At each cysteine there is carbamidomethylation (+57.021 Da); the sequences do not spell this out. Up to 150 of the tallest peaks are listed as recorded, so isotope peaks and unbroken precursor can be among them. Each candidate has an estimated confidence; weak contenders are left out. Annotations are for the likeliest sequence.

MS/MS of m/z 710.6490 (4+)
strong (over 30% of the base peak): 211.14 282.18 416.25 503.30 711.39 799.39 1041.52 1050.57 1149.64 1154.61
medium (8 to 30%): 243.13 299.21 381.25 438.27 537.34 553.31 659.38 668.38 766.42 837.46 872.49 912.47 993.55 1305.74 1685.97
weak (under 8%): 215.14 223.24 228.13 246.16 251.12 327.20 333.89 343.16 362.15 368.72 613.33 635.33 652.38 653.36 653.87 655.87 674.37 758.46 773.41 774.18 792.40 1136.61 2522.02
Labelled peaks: y4+ 416.25 | y5+ +H 553.31 | y6+ +V 652.38 | y7+ +N 766.42 | y8+ +A 837.46 | y10+ +GV 993.55 | y11+ +G 1050.57 | y12+ +V 1149.64 | y14+ +GV 1305.74 | y14++ 653.36 | y18+ 1685.97 | b7+ 613.33 | b9+ +GE 799.39 | b10+ +I 912.47 | b11+ +E 1041.52 | b12+ +L 1154.61 | b12-H2O+ 1136.61 | b14-NH3++ 674.37 | internal LP 211.14 | internal EI-CO 215.14 | internal AVG 228.13 | internal EI 243.13 | internal PLA 282.18 | internal AVGV 327.20 | internal GGDL 343.16 | internal PLAV 381.25 | internal PLAVG 438.27 | internal PLAVGV 537.34
Peptide call: AKGGDLAGEIELPLAVGVVGGVANVHPTAK
Est. probability: 90%
Formula: C126H211N35O39
Calculated mass: 2838.5603 Da
Intensity explained: 72%
Species: Nitrososphaera viennensis
Measured neutral mass: 2838.567 Da

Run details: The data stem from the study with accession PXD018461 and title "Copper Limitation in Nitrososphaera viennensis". Source species: Nitrososphaera viennensis EN76. Conditions of this sample: strain: EN76; material: cells; treatment: copper limitation (TETA chelator); time: 13 days; extract: TRIzol protein extract. The proteins underwent trypsin digestion. The mass spectrometer was Q Exactive Plus. Processing: isotope clusters collapsed and converted to charge 1; other peaks left as measured.